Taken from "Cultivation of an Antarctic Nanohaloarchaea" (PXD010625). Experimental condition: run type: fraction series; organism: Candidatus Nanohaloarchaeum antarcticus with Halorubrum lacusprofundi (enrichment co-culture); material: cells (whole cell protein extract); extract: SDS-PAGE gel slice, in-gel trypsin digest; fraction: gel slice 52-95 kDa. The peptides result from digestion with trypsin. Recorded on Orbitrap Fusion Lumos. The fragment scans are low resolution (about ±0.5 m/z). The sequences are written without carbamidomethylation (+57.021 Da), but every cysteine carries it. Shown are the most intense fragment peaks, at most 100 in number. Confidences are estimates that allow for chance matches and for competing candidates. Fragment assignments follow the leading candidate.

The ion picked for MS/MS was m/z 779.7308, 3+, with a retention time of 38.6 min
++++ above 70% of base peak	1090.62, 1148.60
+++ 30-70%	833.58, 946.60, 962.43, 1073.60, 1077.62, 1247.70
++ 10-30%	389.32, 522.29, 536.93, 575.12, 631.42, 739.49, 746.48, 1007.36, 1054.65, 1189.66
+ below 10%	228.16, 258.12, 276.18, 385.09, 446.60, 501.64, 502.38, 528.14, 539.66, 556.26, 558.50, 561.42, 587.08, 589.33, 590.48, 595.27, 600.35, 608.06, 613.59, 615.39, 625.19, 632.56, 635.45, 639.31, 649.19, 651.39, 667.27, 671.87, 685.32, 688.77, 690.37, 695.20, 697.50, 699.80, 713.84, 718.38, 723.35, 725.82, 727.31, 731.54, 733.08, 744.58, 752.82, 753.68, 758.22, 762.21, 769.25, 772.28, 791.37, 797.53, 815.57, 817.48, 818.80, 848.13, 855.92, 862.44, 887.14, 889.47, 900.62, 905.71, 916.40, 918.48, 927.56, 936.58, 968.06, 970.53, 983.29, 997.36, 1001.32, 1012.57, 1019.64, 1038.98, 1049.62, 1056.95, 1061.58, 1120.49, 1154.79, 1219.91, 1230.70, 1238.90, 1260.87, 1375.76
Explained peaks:
276.18 y2
389.32 y3
502.38 y4
631.42 y5
746.48 y6
833.58 y7
962.43 y8
1090.62 y9
1189.66 y10
522.29 b5
718.38 b7
817.48 b8
946.60 b9
1077.62 b10
1148.60 b11
575.12 b11^2+
1247.70 b12
1375.76 b13
752.82 b14^2+
1049.62 a10
632.56 y5 iso1
Proposed peptides:
  DIGVHPVVEMAVQESDEIITR - 99%
Modified residues: none
Chemical formula: C100H165N27O35S
Error: +1.0 ppm
Share of listed intensity explained: 57%
Bond coverage: 14 of 20
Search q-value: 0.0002
Precursor neutral mass: 2336.171 Da
Residues whose order the peaks leave open: D1-H5, P6-V7, T20-R21